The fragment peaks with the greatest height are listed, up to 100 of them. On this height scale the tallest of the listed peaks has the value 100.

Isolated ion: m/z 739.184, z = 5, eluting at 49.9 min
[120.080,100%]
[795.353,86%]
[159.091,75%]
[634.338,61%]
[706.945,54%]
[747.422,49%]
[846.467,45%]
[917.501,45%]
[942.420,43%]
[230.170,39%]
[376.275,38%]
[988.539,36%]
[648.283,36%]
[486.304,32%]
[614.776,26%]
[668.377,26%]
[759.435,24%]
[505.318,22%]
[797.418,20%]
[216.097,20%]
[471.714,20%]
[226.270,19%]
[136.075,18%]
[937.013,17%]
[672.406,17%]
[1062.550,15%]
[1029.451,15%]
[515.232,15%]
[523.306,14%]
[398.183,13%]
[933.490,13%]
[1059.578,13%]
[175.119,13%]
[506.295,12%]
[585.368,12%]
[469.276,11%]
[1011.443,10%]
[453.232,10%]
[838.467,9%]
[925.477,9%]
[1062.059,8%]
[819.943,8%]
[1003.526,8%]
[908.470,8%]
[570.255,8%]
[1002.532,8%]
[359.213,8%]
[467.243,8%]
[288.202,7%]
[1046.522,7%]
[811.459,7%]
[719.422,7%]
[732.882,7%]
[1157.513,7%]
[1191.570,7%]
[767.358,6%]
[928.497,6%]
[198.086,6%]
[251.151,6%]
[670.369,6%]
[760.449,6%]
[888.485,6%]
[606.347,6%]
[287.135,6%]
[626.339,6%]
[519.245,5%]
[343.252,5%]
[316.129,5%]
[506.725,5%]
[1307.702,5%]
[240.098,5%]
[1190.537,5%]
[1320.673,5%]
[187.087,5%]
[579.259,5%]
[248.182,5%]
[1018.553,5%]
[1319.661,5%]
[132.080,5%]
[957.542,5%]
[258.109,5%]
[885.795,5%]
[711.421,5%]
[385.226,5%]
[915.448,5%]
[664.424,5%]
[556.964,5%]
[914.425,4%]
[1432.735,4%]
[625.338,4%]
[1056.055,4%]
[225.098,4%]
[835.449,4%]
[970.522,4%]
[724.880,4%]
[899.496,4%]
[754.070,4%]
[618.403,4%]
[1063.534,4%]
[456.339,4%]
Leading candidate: (+229.16)-EFQLWEEQLHSYPHK(+229.16)DQLQEYEK(+229.16), probability 0.99
PTMs: a TMT 6/10/11-plex tag on the N-terminus, a TMT 6/10/11-plex tag on K15 and a TMT 6/10/11-plex tag on K23; Calculated mass: 3690.8927 Da; Matched intensity: 41%; Bond coverage: 18 of 22; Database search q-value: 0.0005; Protein match: YLP motif-containing protein 1 (YLPM1, P49750); Taxon: Homo sapiens; Precursor neutral mass: 3690.884 Da
Peaks accounted for: 120.080 imm. F; 136.075 imm. Y; 159.091 imm. W; 230.170 whole tag; 359.213 b1; 376.275 y1; 398.183 internal YPH; 505.318 y2; 606.347 a3; 634.338 b3; 668.377 y3; 747.422 b4; 754.070 y14³⁺; 797.418 y4; 811.459 y9-NH3²⁺; 819.943 y9²⁺; 888.485 y10²⁺; 908.470 y5-NH3; 925.477 y5; 928.497 y11-NH3²⁺; 933.490 b5; 937.013 y11²⁺; 1018.553 y12²⁺; 1062.059 y13²⁺; 1062.550 b6; 1191.570 b7; 1319.661 b8; 1320.673 b8+i; 1432.735 b9

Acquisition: The biological source of the sample is Homo sapiens. The protease used was trypsin. Recorded with HCD fragmentation (instrument: Orbitrap Fusion).